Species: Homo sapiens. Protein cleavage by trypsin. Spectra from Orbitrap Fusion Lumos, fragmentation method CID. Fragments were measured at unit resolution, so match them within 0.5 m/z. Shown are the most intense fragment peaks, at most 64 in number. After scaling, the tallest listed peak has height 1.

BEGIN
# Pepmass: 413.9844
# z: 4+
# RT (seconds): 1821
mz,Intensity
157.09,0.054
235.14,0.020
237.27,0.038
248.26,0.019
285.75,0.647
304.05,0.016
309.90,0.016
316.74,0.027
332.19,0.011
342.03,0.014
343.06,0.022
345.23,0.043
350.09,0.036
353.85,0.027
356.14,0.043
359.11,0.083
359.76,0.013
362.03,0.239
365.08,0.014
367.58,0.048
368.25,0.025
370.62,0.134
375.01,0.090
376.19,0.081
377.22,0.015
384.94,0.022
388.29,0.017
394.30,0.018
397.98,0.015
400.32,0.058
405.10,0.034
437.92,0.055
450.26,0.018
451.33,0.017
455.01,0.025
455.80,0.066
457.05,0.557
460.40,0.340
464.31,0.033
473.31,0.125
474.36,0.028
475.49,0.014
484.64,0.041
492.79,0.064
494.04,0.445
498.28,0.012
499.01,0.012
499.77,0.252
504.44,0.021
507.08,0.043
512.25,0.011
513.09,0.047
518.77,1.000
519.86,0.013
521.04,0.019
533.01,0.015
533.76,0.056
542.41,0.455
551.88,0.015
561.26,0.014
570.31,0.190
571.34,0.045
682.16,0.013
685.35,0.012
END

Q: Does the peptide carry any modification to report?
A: Yes, this peptide has a TMT 6/10/11-plex tag on the N-terminus and a TMT 6/10/11-plex tag on K11.

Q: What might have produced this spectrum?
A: (+229.16)-VGQGYPHDPPK(+229.16)
Probability correct: 0.98
Also possible: none found

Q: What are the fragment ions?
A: 285.75: y3++ | 460.40: y6++ | 473.31: y2 | 474.36: y2 isotope | 570.31: y3 or y8++

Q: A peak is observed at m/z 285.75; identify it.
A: Assignment for m/z 285.75: y3++, i.e. the last 3 residues (PPK), charge 2+.